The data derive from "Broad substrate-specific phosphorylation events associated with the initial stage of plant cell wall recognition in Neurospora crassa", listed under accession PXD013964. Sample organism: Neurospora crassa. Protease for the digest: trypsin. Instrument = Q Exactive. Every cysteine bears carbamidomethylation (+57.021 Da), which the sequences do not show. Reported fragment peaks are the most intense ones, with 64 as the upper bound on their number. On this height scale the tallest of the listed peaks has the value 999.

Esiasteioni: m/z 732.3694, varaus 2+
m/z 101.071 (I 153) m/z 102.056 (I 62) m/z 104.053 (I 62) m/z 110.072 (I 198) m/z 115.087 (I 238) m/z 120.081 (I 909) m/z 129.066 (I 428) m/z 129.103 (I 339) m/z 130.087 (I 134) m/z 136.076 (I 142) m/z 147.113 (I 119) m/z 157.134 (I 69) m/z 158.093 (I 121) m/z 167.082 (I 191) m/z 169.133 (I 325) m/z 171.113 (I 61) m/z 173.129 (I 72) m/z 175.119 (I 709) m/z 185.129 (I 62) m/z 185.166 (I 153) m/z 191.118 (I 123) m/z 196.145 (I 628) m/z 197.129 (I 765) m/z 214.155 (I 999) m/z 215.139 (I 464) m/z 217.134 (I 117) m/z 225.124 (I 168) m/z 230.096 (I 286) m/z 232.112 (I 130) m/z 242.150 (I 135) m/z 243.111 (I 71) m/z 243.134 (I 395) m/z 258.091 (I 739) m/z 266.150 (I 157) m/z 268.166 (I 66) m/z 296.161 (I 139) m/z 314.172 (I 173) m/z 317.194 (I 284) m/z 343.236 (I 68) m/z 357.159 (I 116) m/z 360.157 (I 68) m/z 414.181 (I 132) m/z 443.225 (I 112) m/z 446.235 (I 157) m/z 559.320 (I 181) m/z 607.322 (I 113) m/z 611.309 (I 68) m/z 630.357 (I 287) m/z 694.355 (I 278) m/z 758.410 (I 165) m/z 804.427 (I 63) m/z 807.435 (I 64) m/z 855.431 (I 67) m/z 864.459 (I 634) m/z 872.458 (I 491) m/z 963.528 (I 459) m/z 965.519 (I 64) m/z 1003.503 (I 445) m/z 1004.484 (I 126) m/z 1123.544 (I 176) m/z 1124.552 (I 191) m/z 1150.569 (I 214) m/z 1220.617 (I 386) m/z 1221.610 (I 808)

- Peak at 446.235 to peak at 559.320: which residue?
  The match is leucine or isoleucine (L/I): gap 113.085, residue mass 113.084.

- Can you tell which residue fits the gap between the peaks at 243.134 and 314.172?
  The gap equals 71.038 and corresponds to alanine (A), which has a residue mass of 71.037.

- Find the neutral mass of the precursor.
  1462.724 Da, which is the difference m/z − 1.00728 multiplied by 2.

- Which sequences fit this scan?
  ELAFMNQALEAAR
Confidence: 0.99

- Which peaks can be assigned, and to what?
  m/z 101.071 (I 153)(immonium Q) m/z 102.056 (I 62)(a1) m/z 104.053 (I 62)(immonium M) m/z 110.072 (I 198)(n/a) m/z 115.087 (I 238)(n/a) m/z 120.081 (I 909)(immonium F) m/z 129.066 (I 428)(n/a) m/z 129.103 (I 339)(n/a) m/z 130.087 (I 134)(n/a) m/z 136.076 (I 142)(n/a) m/z 147.113 (I 119)(n/a) m/z 157.134 (I 69)(n/a) m/z 158.093 (I 121)(y1-NH3) m/z 167.082 (I 191)(n/a) m/z 169.133 (I 325)(n/a) m/z 171.113 (I 61)(n/a) m/z 173.129 (I 72)(n/a) m/z 175.119 (I 709)(y1) m/z 185.129 (I 62)(n/a) m/z 185.166 (I 153)(n/a) m/z 191.118 (I 123)(n/a) m/z 196.145 (I 628)(n/a) m/z 197.129 (I 765)(n/a) m/z 214.155 (I 999)(n/a) m/z 215.139 (I 464)(a2) m/z 217.134 (I 117)(n/a) m/z 225.124 (I 168)(b2-H2O) m/z 230.096 (I 286)(n/a) m/z 232.112 (I 130)(n/a) m/z 242.150 (I 135)(n/a) m/z 243.111 (I 71)(n/a) m/z 243.134 (I 395)(b2) m/z 258.091 (I 739)(n/a) m/z 266.150 (I 157)(n/a) m/z 268.166 (I 66)(n/a) m/z 296.161 (I 139)(b3-H2O) m/z 314.172 (I 173)(b3) m/z 317.194 (I 284)(y3) m/z 343.236 (I 68)(n/a) m/z 357.159 (I 116)(n/a) m/z 360.157 (I 68)(n/a) m/z 414.181 (I 132)(n/a) m/z 443.225 (I 112)(b4-H2O) m/z 446.235 (I 157)(y4) m/z 559.320 (I 181)(y5) m/z 607.322 (I 113)(n/a) m/z 611.309 (I 68)(y11²⁺) m/z 630.357 (I 287)(y6) m/z 694.355 (I 278)(n/a) m/z 758.410 (I 165)(y7) m/z 804.427 (I 63)(n/a) m/z 807.435 (I 64)(n/a) m/z 855.431 (I 67)(y8-NH3) m/z 864.459 (I 634)(n/a) m/z 872.458 (I 491)(y8) m/z 963.528 (I 459)(n/a) m/z 965.519 (I 64)(n/a) m/z 1003.503 (I 445)(y9) m/z 1004.484 (I 126)(n/a) m/z 1123.544 (I 176)(n/a) m/z 1124.552 (I 191)(n/a) m/z 1150.569 (I 214)(y10) m/z 1220.617 (I 386)(n/a) m/z 1221.610 (I 808)(y11)

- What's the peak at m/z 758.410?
  The ion at m/z 758.410 is y7, corresponding to the last 7 residues (QALEAAR), charge 1+.

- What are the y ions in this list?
  y1, y3, y4, y5, y6, y7, y8, y9, y10 and y11.

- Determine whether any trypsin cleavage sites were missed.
  Count: 0.